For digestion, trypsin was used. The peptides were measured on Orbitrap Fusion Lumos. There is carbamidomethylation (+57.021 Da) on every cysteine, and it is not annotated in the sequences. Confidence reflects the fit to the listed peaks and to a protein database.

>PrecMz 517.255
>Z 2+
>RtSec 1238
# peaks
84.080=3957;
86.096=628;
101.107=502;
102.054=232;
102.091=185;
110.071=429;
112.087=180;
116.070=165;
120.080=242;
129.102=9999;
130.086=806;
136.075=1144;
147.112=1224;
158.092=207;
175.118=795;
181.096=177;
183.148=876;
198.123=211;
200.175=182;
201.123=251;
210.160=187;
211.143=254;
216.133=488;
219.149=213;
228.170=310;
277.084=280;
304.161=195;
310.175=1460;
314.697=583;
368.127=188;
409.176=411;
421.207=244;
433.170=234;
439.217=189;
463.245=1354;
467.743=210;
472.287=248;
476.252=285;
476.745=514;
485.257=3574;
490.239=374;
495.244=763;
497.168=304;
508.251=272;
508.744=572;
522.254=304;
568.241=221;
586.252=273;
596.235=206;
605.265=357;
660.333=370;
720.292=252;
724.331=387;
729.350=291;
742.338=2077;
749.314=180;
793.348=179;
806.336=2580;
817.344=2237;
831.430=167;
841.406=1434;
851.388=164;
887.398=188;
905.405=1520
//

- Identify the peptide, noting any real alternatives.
  KVGYM[+15.9949]EYK
Conf.: 99%

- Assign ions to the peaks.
  147.112: y1+
310.175: y2+
439.217: y3+
586.252: y4+
749.314: y5+
806.336: y6+
905.405: y7+
228.170: b2+
724.331: b6+
887.398: b7+
129.102: y1-H2O+
130.086: y1-NH3+
421.207: y3-H2O+
522.254: y4-CH4SO+
568.241: y4-H2O+
742.338: y6-CH4SO+
841.406: y7-CH4SO+
210.160: b2-H2O+
211.143: b2-NH3+
660.333: b6-CH4SO+
101.107: a1+
200.175: a2+
485.257: prec-CH4SO++
508.251: prec-H2O++
508.744: prec-NH3++
368.127: internal GYM[+15.9949]
497.168: internal GYM[+15.9949]E
84.080: imm(K-NH3)
102.054: imm(E)
136.075: imm(Y)

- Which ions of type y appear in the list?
  y1, y2, y3, y4, y5, y6 and y7.